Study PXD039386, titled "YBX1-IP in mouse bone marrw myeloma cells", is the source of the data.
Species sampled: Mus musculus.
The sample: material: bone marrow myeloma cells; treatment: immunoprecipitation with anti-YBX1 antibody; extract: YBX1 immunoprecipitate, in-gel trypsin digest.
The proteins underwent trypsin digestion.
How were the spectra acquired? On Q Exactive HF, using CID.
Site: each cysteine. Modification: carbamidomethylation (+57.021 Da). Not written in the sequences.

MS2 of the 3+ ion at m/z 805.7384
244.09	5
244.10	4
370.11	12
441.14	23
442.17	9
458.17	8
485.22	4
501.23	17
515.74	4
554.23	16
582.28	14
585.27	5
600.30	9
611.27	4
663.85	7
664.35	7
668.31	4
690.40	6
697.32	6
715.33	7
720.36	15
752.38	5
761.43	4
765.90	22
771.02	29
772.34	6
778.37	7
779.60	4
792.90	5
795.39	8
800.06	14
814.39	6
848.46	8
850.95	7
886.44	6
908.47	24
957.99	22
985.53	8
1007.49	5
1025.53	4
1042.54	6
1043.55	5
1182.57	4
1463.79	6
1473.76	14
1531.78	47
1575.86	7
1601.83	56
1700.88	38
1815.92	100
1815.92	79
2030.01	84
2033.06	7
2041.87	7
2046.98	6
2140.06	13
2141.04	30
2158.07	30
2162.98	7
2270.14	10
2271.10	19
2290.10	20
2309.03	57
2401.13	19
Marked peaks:
690.40	y6
761.43	y7 +A
848.46	y8 +S
985.53	y9 +H
1042.54	y10 +G
663.85	y13++ +GNL
1473.76	y14 +F
765.90	y15++ +G
1601.83	y16 +A
1700.88	y17 +V
850.95	y17++
1815.92	y18 +D
908.47	y18++
957.99	y19++ +V
2030.01	y20 +D
2158.07	y21 +Q
501.23	b5
600.30	b6 +V
715.33	b7 +D
814.39	b8 +V
1025.53	y10-NH3
792.90	y16-NH3++
2140.06	y21-H2O
2141.04	y21-NH3
582.28	b6-H2O
697.32	b7-H2O
800.06	precursor-NH3+++
664.35	y13++ isotope
Top candidate: GSLQDVDVAGFGNLGHSASFLAPR
Est. probability: 0.99
Other contenders: n/a
Modifications: none
Elemental formula: C106H163N31O34
Calculated monoisotopic mass: 2414.1979 Da
Matched intensity: 54%
Bond coverage: 14 of 23
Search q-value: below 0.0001
From protein: Pleckstrin homology-like domain family B member 2 (Phldb2, Q8K1N2)
Species: Mus musculus